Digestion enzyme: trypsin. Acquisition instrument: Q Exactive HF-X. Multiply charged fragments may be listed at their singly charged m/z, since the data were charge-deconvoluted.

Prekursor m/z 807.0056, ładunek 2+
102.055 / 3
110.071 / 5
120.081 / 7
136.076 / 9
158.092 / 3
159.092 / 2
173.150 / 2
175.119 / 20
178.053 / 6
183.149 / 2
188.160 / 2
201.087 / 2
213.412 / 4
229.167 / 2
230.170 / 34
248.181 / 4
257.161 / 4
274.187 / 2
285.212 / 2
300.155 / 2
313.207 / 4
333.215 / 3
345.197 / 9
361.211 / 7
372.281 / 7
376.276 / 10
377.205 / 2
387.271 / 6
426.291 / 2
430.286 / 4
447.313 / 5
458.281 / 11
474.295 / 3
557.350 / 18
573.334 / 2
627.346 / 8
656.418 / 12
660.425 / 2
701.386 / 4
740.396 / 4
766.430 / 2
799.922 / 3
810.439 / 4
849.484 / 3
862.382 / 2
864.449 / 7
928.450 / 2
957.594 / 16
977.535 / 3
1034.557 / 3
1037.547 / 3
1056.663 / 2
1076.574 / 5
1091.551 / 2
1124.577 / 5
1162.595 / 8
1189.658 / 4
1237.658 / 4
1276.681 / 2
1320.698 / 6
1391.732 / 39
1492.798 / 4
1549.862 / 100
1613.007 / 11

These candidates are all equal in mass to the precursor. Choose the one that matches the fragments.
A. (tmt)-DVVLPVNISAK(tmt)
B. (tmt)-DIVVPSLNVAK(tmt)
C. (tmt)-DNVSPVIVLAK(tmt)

Pick B, (tmt)-DIVVPSLNVAK(tmt).

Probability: 99%
Annotation: 230.170 (tag ion) | 345.197 (b1) | 376.276 (y1) | 430.286 (a2) | 447.313 (y2) | 458.281 (b2) | 557.350 (b3) | 656.418 (b4) | 660.425 (y4) | 957.594 (y7) | 1056.663 (y8) | 1613.007 (parent)